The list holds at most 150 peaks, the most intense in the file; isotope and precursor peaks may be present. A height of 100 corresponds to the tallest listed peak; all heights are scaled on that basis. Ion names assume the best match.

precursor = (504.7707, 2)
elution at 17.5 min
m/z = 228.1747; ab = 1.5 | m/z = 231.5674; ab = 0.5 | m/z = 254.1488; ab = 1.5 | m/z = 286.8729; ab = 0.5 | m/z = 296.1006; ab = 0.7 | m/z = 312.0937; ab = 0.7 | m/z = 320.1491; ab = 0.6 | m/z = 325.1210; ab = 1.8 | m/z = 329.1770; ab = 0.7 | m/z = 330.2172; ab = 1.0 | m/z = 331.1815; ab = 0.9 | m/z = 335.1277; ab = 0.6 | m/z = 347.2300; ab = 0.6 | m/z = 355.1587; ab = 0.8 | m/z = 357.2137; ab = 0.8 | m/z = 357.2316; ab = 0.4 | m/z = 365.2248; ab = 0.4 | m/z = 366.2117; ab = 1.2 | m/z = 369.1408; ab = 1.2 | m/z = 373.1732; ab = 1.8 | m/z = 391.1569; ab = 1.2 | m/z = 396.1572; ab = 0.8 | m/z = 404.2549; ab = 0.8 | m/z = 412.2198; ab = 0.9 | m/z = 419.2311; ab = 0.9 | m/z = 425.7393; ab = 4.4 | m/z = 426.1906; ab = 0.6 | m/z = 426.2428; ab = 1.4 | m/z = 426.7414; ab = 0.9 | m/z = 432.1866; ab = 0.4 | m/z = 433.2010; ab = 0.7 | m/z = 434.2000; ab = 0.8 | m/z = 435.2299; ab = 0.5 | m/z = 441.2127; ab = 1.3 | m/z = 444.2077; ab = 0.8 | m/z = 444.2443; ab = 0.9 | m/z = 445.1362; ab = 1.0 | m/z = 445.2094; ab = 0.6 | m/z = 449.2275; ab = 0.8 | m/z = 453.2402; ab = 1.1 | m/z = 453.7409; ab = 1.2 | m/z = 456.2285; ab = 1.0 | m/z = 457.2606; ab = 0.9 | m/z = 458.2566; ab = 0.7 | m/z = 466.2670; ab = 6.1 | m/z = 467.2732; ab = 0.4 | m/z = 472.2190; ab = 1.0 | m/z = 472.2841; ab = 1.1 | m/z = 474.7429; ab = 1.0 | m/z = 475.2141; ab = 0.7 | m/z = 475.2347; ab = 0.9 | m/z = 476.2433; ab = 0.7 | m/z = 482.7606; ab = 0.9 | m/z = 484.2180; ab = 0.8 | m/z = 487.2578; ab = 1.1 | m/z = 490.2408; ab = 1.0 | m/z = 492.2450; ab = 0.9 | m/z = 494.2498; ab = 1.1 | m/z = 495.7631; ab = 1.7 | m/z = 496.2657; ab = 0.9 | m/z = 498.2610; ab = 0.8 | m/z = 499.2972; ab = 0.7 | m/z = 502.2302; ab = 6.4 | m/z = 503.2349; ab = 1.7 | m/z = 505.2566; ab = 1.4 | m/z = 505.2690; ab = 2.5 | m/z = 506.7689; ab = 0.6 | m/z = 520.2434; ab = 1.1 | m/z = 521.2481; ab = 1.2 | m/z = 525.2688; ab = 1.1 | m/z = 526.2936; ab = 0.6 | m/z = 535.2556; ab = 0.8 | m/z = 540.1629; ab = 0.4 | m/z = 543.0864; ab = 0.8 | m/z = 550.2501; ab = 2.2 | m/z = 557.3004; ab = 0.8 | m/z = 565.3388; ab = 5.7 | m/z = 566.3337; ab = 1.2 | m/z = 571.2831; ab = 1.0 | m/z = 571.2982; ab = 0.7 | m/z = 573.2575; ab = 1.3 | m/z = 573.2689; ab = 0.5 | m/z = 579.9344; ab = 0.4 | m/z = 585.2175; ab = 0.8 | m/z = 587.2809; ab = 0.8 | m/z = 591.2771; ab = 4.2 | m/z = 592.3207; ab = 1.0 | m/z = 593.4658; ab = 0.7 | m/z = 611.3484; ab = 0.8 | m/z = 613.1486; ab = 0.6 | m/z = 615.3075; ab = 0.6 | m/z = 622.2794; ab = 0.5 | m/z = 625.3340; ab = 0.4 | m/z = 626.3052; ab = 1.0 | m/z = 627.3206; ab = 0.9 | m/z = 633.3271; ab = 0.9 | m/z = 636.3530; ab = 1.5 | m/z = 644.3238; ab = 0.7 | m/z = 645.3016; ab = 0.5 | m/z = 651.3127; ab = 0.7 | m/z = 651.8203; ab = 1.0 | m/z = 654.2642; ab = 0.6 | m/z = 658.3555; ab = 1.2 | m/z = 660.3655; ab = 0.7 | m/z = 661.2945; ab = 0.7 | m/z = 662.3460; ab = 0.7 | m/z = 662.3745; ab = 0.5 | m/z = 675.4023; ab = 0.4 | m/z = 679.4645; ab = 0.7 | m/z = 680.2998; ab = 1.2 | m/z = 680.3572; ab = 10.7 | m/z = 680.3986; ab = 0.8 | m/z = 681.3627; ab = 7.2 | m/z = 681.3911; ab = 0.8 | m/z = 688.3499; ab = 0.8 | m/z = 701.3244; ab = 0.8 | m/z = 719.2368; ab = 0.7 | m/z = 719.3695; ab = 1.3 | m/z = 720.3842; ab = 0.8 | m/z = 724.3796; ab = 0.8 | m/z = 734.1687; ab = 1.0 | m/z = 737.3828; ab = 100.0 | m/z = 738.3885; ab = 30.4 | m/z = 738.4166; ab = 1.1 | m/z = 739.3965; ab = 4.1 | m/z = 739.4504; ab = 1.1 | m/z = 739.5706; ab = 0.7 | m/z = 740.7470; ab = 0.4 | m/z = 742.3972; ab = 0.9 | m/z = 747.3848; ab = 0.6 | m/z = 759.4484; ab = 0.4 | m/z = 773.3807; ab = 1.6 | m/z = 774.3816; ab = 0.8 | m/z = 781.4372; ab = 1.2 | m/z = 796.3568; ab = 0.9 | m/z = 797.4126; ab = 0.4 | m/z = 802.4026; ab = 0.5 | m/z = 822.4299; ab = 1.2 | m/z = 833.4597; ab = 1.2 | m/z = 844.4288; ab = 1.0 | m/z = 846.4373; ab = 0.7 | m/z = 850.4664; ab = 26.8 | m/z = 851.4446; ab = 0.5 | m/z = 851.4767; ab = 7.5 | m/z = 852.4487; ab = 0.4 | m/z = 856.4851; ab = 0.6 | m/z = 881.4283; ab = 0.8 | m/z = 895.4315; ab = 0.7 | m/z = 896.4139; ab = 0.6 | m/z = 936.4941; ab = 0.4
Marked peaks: y3 +FAK at 365.2248, y4 +T at 466.2670, y5 +V at 565.3388, y6 +D at 680.3572, y7 +G at 737.3828, y8 +I at 850.4664, y8++ at 425.7393, b4 at 329.1770, b5 +D at 444.2077, b7 +VT at 644.3238, y6-H2O at 662.3460, y7-H2O at 719.3695, b3-H2O at 254.1488, b5-H2O at 426.1906, b6-H2O at 525.2688, b7-H2O at 626.3052, b8-H2O at 773.3807, b9-H2O at 844.4288, p-H2O++ at 495.7631, int. GDVT at 373.1732, int. VTFA at 419.2311, y8++ 13C at 426.2428, y8++ 13C2 at 426.7414, y4 13C at 467.2732, p-H2O++ 13C at 496.2657, y6 13C at 681.3627, y7 13C at 738.3885, y7 13C2 at 739.3965, b8-H2O 13C at 774.3816, y8 13C at 851.4767
First choice: GTIGDVTFAK
Confidence: near certain
Mods: none
Elemental formula: C45H73N11O15
Monoisotopic mass: 1007.5288 Da
Matched intensity: 67%
Bond coverage: 6 of 9
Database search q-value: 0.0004
Protein: Purine nucleoside permease (DAPK24_012540, A0AAV5QZN4)
Order taken from the database: G1-T2, F8-K10

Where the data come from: The study's record names Pichia kudriavzevii and Pichia kluyveri. The study examines the physiological strategies by which native Pichia yeasts antagonise the grey mould fungus Botrytis cinerea. Proteomes of Pichia kluyveri and Pichia kudriavzevii grown in mono-culture were profiled by label-free proteomics; only one run per species is deposited here. Sample conditions: material: cells from culture; treatment: mono-culture. Digest: trypsin. Note that the instrument was timsTOF Pro.